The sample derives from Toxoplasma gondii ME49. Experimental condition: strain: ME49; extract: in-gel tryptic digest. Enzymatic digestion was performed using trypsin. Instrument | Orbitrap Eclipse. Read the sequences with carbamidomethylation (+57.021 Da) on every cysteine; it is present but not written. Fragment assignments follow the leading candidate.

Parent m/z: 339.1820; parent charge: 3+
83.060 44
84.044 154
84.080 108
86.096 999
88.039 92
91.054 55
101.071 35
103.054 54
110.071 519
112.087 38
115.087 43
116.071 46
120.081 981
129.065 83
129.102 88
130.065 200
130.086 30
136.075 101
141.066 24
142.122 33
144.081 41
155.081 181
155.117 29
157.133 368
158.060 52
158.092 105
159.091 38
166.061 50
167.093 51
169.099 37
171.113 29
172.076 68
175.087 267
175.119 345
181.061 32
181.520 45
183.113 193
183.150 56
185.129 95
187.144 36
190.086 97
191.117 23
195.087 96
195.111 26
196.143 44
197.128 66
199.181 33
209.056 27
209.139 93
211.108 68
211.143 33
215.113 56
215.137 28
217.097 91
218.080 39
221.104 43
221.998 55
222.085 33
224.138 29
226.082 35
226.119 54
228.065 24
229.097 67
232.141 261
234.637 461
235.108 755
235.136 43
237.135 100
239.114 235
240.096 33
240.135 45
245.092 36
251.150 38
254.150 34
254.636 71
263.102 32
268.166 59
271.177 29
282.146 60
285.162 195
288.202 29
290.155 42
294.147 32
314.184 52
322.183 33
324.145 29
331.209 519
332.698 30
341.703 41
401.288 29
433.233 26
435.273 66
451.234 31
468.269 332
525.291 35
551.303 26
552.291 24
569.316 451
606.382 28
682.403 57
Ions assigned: L/I immonium = 86.096, a1 = 88.039, H immonium = 110.071, R-NH3 immonium = 112.087, F immonium = 120.081, int(AL-CO) = 157.133, y1-NH3 = 158.092, y1 = 175.119, int(AL) = 185.129, int(LT-CO) = 187.144, int(LT-H2O) = 197.128, int(HV-CO) = 209.139, y2-NH3 = 215.113, int(LT) = 215.137, int(TH-H2O) = 221.104, y2 = 232.141, y4^2 = 234.637, a2 = 235.108, int(HV) = 237.135, int(TH) = 239.114, b2-H2O = 245.092, b2 = 263.102, y5^2 = 285.162, y3-NH3 = 314.184, y3 = 331.209, y6-H2O^2 = 332.698, y6^2 = 341.703, y4 = 468.269, y5-H2O = 551.303, y5-NH3 = 552.291, y5 = 569.316, y6 = 682.403
Possible peptides:
1) DFALTHVGR [99%]
PTMs: none
Precursor error: -0.5 ppm
Explained intensity: 65%
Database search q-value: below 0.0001
Measured neutral mass: 1014.524 Da